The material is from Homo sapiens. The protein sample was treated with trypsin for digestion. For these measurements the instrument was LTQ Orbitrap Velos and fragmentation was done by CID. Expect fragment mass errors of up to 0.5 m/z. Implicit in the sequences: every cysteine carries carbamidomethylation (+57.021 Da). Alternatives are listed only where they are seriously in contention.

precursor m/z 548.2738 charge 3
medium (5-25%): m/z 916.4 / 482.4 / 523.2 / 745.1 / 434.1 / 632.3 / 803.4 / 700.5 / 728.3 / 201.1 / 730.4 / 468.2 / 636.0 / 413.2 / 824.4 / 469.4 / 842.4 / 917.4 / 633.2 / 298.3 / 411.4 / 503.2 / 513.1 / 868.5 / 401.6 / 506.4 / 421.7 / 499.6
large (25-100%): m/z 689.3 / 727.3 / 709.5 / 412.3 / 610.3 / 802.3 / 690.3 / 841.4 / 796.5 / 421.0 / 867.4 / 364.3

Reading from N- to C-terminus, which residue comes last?
Residue: arginine (R).

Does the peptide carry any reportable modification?
Yes. To be listed: a heavy SILAC label on R13.

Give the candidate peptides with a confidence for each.
HAFFEGLNWENIR[Label:13C(6)15N(4)] (confidence 99%)

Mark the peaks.
298.3 → y2
412.3 → y3
727.3 → y5
364.3 → y5++
841.4 → y6
421.7 → y6++
506.4 → y8++
503.2 → b4
632.3 → b5
689.3 → b6
802.3 → b7
401.6 → b7++
916.4 → b8
523.2 → y4-H2O
824.4 → y6-NH3
413.2 → y3 isotope
690.3 → b6 isotope
728.3 → y5 isotope
803.4 → b7 isotope
842.4 → y6 isotope
917.4 → b8 isotope

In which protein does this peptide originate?
Serine/threonine-protein kinase MRCK beta (CDC42BPB, Q9Y5S2), residues 339 to 351.